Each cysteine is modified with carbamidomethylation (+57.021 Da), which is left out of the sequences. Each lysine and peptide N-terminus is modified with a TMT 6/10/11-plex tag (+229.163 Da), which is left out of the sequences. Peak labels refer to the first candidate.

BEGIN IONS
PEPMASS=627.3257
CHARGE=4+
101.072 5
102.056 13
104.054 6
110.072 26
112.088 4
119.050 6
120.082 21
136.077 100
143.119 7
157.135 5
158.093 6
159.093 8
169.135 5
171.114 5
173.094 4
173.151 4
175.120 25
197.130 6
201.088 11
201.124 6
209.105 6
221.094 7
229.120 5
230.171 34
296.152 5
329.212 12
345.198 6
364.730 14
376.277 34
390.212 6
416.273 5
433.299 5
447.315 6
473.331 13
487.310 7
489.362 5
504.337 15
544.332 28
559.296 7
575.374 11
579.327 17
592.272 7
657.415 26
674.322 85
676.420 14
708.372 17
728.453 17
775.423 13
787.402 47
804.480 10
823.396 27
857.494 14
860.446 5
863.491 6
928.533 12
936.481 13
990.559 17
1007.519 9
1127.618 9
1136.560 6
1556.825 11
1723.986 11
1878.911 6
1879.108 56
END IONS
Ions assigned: {"101.072": "Q immonium", "104.054": "M immonium", "110.072": "H immonium", "136.077": "Y immonium", "143.119": "int(AV-28)", "159.093": "W immonium", "171.114": "int(AV)", "173.094": "int(TA)", "201.124": "int(DL-28)", "209.105": "int(AH)", "221.094": "int(YG)", "229.120": "int(DL)", "230.171": "intact tag", "345.198": "b1", "376.277": "y1", "416.273": "a2", "487.310": "y2-17", "504.337": "y2", "559.296": "b3", "575.374": "y3", "674.322": "b4", "676.420": "y4", "787.402": "b5", "804.480": "y5", "860.446": "y13^2", "990.559": "y6", "1127.618": "y7", "1556.825": "y12"}
Rank 1: DVDDLYGAVMAHWQTAQK 0.99
Mods: only the fixed ones
Elemental formula: C106[13C]8H174N26[15N]2O33S
Calculated monoisotopic mass: 2505.2728 Da
Precursor error: +0.4 ppm
Share of listed intensity explained: 52%
Backbone bonds with an ion: 12 of 17
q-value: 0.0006
Source protein: NAD-glutamate dehydrogenase (gudB, Q0KBX7)

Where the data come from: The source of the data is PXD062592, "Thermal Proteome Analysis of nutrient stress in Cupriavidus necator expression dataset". Taxon: Cupriavidus necator H16. Sample details: strain: H16; material: cells. Cleavage enzyme: trypsin. Spectrometer: Q Exactive. The peak lists were processed by MaxQuant, which moves fragments of known charge to their 1+ m/z.